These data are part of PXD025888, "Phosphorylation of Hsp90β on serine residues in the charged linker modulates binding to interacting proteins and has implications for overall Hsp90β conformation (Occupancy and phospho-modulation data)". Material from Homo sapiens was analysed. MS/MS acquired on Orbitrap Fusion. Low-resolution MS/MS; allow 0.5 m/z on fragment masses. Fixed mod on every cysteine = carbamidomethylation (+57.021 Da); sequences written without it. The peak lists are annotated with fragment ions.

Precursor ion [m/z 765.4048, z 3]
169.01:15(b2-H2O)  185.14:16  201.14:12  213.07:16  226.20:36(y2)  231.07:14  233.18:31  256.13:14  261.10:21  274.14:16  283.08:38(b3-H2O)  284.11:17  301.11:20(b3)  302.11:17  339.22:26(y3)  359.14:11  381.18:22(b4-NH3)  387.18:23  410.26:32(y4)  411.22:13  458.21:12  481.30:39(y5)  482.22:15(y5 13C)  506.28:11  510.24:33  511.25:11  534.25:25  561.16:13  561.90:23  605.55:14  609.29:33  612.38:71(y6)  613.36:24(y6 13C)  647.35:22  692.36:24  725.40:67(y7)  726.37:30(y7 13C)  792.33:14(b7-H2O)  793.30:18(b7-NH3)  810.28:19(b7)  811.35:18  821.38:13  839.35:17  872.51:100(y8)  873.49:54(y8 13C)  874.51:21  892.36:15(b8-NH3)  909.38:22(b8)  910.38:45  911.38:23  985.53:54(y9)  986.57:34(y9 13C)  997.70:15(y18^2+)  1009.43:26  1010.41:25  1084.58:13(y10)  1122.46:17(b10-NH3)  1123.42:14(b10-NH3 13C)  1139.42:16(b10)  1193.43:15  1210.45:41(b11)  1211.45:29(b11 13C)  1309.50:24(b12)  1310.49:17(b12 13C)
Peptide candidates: {"EGNPPWEVTEAVLFIMAAIAK[+8.0142]": "99%"}
PTMs: a heavy SILAC label on K21 | Calculated monoisotopic mass: 2293.1908 Da | Matched intensity: 60% | From protein: Transportin-3 (TNPO3, Q9Y5L0) | Stretches of unproven order: E1-N3, P4-E7, T9-E10, A20-K21